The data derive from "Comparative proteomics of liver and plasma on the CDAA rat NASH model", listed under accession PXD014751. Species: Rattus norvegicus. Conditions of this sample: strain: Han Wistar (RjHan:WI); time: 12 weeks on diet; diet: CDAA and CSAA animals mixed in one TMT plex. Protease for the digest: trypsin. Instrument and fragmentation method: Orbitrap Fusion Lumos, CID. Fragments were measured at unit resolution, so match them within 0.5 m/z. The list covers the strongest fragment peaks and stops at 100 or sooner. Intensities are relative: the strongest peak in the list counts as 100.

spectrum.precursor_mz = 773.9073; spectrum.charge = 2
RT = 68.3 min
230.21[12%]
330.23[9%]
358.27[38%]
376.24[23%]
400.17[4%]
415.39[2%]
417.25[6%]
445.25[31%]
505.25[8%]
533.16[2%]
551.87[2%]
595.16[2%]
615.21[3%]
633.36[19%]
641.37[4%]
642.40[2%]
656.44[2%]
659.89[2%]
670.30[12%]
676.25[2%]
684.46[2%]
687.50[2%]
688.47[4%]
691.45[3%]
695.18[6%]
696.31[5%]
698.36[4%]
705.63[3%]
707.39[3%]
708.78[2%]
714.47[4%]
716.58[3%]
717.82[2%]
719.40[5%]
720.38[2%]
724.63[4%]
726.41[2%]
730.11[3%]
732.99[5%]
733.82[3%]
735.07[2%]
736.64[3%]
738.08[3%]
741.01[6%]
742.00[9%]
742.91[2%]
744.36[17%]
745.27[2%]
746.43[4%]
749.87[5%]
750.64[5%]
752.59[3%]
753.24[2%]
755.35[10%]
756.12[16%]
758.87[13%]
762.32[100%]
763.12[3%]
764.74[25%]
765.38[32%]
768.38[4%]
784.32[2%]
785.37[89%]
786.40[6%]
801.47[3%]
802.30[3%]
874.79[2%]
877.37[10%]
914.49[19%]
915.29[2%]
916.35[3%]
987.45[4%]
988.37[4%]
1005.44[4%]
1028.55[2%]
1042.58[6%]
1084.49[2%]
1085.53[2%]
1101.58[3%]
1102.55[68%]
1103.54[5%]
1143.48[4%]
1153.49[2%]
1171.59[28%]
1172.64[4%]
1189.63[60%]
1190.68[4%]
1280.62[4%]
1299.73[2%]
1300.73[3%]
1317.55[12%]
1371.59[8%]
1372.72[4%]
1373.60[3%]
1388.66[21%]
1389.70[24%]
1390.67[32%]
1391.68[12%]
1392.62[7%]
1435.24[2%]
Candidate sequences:
1) [TMT6plex]-QSPQDEQEK[TMT6plex]	0.99
Modified residues: a TMT 6/10/11-plex tag on the N-terminus and a TMT 6/10/11-plex tag on K9 | Chemical formula: C59[13C]8H109N15[15N]2O24 | Calculated mass: 1545.8040 Da | Precursor mass error: -2.6 ppm | Intensity explained: 61% | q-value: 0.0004 | Source protein: Vacuolar protein sorting-associated protein 35 (Vps35, A0A8I6AI89) | Protein's organism: Rattus norvegicus | Specificity: one end was not made by the enzyme
Interpreted peaks: 330.23: a1, 358.27: b1, 376.24: y1, 417.25: a2, 445.25: b2, 505.25: y2, 633.36: y3, 670.30: b4, 744.36: y4-H2O, 745.27: y4-H2O iso1, 762.32: y4, 763.12: y4 iso1, 765.38: prec-H2O^2+, 768.38: b5-NH3, 785.37: b5, 786.40: b5 iso1, 877.37: y5, 914.49: b6, 987.45: y6-H2O, 1005.44: y6, 1042.58: b7, 1084.49: y7-H2O, 1102.55: y7, 1103.54: y7 iso1, 1153.49: b8-H2O, 1171.59: b8 or y8-H2O, 1189.63: y8, 1190.68: y8 iso1